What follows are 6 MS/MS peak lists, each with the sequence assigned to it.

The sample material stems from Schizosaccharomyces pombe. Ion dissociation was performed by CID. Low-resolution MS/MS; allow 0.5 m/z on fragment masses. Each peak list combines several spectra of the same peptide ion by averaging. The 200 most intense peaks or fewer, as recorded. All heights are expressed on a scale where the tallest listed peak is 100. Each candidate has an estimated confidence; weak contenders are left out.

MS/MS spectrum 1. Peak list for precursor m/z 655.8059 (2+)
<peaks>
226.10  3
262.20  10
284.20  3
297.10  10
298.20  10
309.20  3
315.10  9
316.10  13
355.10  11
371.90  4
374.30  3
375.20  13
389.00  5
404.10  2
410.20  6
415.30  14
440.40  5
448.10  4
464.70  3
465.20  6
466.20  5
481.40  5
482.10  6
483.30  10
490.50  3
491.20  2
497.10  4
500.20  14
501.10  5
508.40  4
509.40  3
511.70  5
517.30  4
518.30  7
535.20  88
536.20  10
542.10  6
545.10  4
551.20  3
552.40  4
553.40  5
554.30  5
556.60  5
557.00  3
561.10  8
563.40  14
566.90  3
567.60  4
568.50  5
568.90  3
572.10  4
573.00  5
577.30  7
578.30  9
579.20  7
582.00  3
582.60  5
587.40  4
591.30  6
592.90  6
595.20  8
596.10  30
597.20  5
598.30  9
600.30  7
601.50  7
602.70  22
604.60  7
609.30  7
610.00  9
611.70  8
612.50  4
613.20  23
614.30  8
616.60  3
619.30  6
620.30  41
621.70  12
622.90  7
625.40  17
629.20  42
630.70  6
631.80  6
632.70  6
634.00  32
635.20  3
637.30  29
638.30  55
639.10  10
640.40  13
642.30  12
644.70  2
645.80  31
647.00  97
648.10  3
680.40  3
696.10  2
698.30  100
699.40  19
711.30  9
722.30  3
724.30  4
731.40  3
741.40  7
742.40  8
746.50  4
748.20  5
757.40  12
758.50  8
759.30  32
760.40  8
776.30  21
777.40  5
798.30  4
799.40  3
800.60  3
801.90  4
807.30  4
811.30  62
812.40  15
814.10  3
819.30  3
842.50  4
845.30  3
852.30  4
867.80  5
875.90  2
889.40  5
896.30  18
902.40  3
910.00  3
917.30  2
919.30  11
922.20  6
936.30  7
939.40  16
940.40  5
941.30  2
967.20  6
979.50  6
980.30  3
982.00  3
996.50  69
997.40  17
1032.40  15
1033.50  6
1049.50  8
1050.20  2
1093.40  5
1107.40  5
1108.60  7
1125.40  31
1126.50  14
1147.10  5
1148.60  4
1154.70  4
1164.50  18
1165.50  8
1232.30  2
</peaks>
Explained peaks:
  262.20 y2 +DK
  375.20 y3 +L
  535.20 y4 +C[Carbamidomethyl]
  698.30 y5 +Y
  811.30 y6 +L
  939.40 y7 +Q
  996.50 y8 +G
  1125.40 y9 +E
  563.40 y9++
  620.30 y10++ +N
  315.10 b3 +ANE
  500.20 b5 +GQ
  613.20 b6 +L
  776.30 b7 +Y
  936.30 b8 +C[Carbamidomethyl]
  1049.50 b9 +L
  1164.50 b10 +D
  297.10 b3-H2O
  355.10 b4-NH3
  482.10 b5-H2O
  595.20 b6-H2O
  759.30 b7-NH3
  919.30 b8-NH3
  1032.40 b9-NH3
  647.00 p-H2O++
  501.10 b5 isotope
  536.20 y4 isotope
  614.30 b6 isotope
  699.40 y5 isotope
  760.40 b7-NH3 isotope
  777.40 b7 isotope
  812.40 y6 isotope
  940.40 y7 isotope
  997.40 y8 isotope
  1033.50 b9-NH3 isotope
  1126.50 y9 isotope
  1165.50 b10 isotope
Peptide candidates:
1. ANEGQLYC[Carbamidomethyl]LDK (prob. 99%)

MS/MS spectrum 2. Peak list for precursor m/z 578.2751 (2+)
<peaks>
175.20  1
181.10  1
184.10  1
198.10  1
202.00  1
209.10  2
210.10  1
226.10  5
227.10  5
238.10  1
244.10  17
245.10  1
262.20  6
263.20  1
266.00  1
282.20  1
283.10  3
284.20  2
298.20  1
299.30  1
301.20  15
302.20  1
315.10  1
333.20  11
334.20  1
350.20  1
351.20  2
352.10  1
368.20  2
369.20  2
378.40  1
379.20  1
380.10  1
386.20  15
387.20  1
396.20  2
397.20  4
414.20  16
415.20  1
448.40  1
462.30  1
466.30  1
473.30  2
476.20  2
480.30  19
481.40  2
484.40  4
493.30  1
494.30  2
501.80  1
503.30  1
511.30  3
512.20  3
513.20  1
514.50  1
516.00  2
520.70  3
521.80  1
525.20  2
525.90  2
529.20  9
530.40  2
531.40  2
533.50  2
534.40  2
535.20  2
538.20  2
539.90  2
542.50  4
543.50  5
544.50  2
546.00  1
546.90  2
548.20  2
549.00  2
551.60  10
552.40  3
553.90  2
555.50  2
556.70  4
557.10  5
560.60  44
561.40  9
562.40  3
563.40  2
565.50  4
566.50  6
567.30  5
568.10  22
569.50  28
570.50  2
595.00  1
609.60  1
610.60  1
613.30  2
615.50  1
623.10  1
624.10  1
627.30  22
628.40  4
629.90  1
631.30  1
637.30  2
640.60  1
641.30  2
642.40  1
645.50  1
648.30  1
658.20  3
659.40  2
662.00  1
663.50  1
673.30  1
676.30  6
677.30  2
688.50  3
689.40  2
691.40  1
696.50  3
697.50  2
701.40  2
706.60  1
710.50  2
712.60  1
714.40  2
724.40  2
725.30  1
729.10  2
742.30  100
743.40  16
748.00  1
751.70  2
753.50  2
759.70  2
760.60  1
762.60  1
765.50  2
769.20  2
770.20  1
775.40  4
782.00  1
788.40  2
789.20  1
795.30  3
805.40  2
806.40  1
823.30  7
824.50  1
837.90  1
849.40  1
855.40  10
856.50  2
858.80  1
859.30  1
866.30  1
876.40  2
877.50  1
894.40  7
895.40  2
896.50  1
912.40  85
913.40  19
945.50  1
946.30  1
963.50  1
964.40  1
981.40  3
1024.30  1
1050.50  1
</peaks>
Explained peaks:
  262.20 y2 +SR
  333.20 y3 +A
  480.30 y4 +F
  627.30 y5 +F
  742.30 y6 +D
  855.40 y7 +I
  912.40 y8 +G
  244.10 b2 +DQ
  301.20 b3 +G
  414.20 b4 +I
  529.20 b5 +D
  676.30 b6 +F
  823.30 b7 +F
  981.40 b9 +AS
  226.10 b2-H2O
  283.10 b3-H2O
  396.20 b4-H2O
  397.20 b4-NH3
  511.30 b5-H2O
  512.20 b5-NH3
  658.20 b6-H2O
  805.40 b7-H2O
  876.40 b8-H2O
  386.20 a4
  569.50 p-H2O++
  415.20 b4 isotope
  481.40 y4 isotope
  513.20 b5-NH3 isotope
  628.40 y5 isotope
  677.30 b6 isotope
  743.40 y6 isotope
  806.40 b7-H2O isotope
  856.50 y7 isotope
  877.50 b8-H2O isotope
  913.40 y8 isotope
Peptide candidates:
1. DQGIDFFASR (prob. 99%)

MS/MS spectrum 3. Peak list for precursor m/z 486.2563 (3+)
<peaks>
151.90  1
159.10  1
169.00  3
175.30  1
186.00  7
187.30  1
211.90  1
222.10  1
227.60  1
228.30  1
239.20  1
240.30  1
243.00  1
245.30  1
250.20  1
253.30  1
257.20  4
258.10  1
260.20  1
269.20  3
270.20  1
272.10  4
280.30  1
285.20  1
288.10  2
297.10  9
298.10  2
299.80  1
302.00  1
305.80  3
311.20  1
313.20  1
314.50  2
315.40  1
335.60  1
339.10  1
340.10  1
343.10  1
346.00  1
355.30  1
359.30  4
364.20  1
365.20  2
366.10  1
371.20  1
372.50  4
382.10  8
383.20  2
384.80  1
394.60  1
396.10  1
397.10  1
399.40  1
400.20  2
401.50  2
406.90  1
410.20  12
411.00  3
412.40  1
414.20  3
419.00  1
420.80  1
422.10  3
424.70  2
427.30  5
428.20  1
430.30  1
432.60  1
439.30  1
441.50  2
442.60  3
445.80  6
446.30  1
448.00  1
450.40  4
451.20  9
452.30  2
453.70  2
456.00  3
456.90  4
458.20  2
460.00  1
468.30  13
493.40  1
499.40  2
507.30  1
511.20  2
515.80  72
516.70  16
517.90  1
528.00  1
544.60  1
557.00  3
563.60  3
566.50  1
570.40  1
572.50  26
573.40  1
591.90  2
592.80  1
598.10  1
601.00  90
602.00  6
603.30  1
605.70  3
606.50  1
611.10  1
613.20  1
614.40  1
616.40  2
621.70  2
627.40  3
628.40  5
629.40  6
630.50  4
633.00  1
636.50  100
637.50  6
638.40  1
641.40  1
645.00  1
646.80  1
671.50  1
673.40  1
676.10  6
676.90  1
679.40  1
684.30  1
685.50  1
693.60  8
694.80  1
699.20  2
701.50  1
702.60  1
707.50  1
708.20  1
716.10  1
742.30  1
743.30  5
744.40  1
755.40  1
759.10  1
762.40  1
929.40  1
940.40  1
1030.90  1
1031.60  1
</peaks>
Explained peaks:
  272.10 y2 +PR
  400.20 y3 +K
  628.40 y5 +EV
  743.30 y6 +D
  372.50 y6++
  515.80 y8++ +TW
  572.50 y9++ +L
  601.00 y10++ +G
  636.50 y11++ +A
  693.60 y12++ +N
  186.00 b2 +AN
  257.20 b3 +A
  427.30 b5 +GL
  169.00 b2-NH3
  297.10 b4-NH3
  410.20 b5-NH3
  428.20 b5 isotope
  744.40 y6 isotope
Peptide candidates:
1. ANAGLTWDEVKPR (prob. 99%)

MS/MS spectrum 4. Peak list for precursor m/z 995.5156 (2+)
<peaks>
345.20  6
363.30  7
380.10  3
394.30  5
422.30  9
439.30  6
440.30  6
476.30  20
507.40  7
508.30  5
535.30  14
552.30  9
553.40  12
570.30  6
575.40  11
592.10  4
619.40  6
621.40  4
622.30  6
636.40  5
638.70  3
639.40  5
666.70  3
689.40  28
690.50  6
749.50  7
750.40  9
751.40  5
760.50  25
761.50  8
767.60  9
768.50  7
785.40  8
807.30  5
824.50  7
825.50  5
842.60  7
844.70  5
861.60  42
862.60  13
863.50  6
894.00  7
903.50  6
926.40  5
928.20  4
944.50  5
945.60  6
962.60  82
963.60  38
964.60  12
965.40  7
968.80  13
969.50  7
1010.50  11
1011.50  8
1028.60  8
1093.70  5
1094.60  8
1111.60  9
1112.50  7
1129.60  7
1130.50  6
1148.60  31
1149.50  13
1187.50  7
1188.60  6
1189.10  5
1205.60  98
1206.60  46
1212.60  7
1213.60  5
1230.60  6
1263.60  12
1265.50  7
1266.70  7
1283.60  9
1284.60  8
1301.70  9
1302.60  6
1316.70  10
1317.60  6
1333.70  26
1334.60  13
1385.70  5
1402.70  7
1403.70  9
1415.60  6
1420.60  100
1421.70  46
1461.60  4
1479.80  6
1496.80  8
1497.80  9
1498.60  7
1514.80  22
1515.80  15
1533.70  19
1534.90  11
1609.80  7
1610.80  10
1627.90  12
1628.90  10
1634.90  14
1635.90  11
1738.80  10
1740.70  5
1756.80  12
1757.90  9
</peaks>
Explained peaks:
  363.30 y3 +ESK
  476.30 y4 +L
  575.40 y5 +V
  689.40 y6 +N
  760.50 y7 +A
  861.60 y8 +T
  962.60 y9 +T
  1148.60 y10 +W
  1205.60 y11 +G
  1333.70 y12 +Q
  1420.60 y13 +S
  1533.70 y14 +I
  767.60 y14++
  1634.90 y15 +T
  570.30 b6
  785.40 b8 +SQ
  842.60 b9 +G
  1028.60 b10 +W
  1129.60 b11 +T
  1230.60 b12 +T
  1301.70 b13 +A
  1415.60 b14 +N
  1514.80 b15 +V
  1627.90 b16 +L
  1756.80 b17 +E
  345.20 y3-H2O
  944.50 y9-H2O
  945.60 y9-NH3
  1316.70 y12-NH3
  1402.70 y13-H2O
  1403.70 y13-NH3
  439.30 b5-H2O
  552.30 b6-H2O
  553.40 b6-NH3
  639.40 b7-H2O
  824.50 b9-H2O
  1010.50 b10-H2O
  1111.60 b11-H2O
  1212.60 b12-H2O
  1283.60 b13-H2O
  1496.80 b15-H2O
  1497.80 b15-NH3
  1609.80 b16-H2O
  1610.80 b16-NH3
  690.50 y6 isotope
  761.50 y7 isotope
  862.60 y8 isotope
  963.60 y9 isotope
  1130.50 b11 isotope
  1149.50 y10 isotope
  1206.60 y11 isotope
  1302.60 b13 isotope
  1317.60 y12-NH3 isotope
  1334.60 y12 isotope
  1421.70 y13 isotope
  1628.90 b16 isotope
  1635.90 y15 isotope
  1757.90 b17 isotope
Peptide candidates:
1. ANGLTISQGWTTANVLESK (prob. 99%)

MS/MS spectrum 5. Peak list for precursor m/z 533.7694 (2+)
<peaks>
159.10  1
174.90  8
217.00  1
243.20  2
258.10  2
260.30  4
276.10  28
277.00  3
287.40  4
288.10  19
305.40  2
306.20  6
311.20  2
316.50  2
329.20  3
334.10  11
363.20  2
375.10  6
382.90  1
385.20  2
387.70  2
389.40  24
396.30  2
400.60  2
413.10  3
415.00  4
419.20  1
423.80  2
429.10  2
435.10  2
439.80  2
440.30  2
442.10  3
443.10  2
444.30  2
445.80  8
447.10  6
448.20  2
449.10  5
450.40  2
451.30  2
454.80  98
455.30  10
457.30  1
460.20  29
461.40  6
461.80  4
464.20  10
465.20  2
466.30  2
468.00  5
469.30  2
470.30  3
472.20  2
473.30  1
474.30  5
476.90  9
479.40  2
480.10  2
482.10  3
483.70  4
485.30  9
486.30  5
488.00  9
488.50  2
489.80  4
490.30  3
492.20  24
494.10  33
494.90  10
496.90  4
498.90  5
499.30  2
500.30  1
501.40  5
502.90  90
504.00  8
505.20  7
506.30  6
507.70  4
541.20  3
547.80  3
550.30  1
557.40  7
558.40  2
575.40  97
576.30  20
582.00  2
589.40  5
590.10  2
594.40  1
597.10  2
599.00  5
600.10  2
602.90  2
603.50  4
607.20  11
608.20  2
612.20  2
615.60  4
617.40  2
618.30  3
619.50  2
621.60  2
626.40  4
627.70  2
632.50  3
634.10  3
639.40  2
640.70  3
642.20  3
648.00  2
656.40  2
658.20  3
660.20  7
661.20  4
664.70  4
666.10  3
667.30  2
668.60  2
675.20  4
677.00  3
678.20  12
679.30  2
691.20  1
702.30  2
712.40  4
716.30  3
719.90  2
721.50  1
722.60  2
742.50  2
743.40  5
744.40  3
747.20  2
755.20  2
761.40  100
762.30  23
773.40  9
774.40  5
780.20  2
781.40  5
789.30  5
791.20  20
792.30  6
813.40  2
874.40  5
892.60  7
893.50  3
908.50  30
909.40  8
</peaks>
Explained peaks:
  276.10 y2 +TR
  389.40 y3 +L
  460.20 y4 +A
  575.40 y5 +D
  761.40 y6 +W
  908.50 y7 +F
  454.80 y7++
  306.20 b3 +GTF
  492.20 b4 +W
  607.20 b5 +D
  678.20 b6 +A
  791.20 b7 +L
  445.80 y7-H2O++
  660.20 b6-H2O
  773.40 b7-H2O
  874.40 b8-H2O
  464.20 a4
  288.10 b3-H2O or y5++
  461.40 y4 isotope
  576.30 y5 isotope
  608.20 b5 isotope
  661.20 b6-H2O isotope
  679.30 b6 isotope
  762.30 y6 isotope
  774.40 b7-H2O isotope
  792.30 b7 isotope
  909.40 y7 isotope
Peptide candidates:
1. GTFWDALTR (prob. 99%)

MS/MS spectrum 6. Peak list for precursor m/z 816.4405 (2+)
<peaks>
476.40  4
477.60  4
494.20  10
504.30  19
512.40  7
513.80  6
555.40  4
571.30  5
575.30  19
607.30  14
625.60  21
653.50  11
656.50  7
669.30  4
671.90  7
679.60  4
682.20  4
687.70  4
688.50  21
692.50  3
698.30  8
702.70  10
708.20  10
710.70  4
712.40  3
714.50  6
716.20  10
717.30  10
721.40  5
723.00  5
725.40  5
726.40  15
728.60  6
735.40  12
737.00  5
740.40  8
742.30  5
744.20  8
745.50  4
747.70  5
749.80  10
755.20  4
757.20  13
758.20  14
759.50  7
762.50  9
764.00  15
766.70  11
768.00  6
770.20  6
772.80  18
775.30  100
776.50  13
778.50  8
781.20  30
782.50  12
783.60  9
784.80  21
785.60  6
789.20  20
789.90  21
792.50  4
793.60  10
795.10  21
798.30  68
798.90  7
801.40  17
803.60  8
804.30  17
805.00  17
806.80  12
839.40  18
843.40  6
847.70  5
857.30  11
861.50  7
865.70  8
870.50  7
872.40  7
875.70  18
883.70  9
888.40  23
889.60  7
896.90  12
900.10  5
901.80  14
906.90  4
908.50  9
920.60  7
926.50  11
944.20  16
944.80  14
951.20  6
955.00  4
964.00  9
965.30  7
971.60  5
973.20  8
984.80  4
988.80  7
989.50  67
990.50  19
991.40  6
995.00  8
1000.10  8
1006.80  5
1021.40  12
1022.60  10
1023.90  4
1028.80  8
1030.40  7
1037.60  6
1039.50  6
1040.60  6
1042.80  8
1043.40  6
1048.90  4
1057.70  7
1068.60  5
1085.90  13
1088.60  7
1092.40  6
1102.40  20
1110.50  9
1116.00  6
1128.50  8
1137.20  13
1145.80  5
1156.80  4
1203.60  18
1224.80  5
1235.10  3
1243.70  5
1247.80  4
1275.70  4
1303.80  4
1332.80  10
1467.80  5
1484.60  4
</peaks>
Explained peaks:
  504.30 y4
  575.30 y5 +A
  688.50 y6 +I
  775.30 y7 +S
  888.40 y8 +L
  989.50 y9 +T
  1102.40 y10 +I
  1203.60 y11 +T
  1332.80 y12 +E
  744.20 b7
  857.30 b8 +L
  1128.50 b11 +SIA
  1243.70 b12 +D
  870.50 y8-H2O
  726.40 b7-H2O
  839.40 b8-H2O
  926.50 b9-H2O
  1039.50 b10-H2O
  1110.50 b11-H2O
  889.60 y8 isotope
  990.50 y9 isotope
Peptide candidates:
1. EGIETITLSIADELK (prob. 99%)